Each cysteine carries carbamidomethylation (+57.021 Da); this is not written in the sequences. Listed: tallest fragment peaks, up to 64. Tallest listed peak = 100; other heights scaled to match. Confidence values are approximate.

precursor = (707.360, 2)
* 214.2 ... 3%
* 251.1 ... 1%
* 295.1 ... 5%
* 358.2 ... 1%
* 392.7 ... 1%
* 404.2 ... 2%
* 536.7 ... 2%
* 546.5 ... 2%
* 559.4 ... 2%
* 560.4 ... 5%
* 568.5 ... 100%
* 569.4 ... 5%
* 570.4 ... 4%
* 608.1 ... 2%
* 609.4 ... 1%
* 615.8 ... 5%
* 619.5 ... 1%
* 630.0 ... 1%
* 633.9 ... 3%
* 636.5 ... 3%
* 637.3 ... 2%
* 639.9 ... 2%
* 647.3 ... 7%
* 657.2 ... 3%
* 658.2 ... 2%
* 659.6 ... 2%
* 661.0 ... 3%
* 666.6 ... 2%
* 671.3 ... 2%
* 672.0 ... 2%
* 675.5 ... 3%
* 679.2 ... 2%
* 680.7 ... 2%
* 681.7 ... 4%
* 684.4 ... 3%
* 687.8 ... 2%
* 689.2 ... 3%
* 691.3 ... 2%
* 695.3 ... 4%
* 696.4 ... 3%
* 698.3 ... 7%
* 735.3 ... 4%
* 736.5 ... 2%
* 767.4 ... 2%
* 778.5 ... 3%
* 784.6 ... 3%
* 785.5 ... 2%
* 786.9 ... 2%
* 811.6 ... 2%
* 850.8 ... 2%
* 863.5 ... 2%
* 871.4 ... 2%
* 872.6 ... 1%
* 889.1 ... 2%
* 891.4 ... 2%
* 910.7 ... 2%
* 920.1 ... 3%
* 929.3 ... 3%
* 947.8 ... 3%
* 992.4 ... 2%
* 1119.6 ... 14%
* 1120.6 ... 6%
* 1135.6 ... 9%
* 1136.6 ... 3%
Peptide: FM[+15.9949]PMLMTAAGTVK
Confidence: favoured, 70%
Could also be: FMPM[+15.9949]LMTAAGTVK - outside chance, 30%
Measured neutral mass: 1412.705 Da
What each peak is for the leading candidate: 295.1 (b2); 560.4 (y11++); 633.9 (y12++); 636.5 (b5); 647.3 (y7); 767.4 (b6); 778.5 (y8); 1119.6 (y11); 1120.6 (y11 iso1)

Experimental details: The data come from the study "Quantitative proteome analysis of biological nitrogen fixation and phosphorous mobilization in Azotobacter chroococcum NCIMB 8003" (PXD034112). Sample conditions: organism: Azotobacter chroococcum; strain: NCIMB 8003; material: cells. Peptides were generated by digestion with trypsin. Instrument = Orbitrap Fusion; fragmentation = CID. The fragment scans are low resolution (about ±0.5 m/z).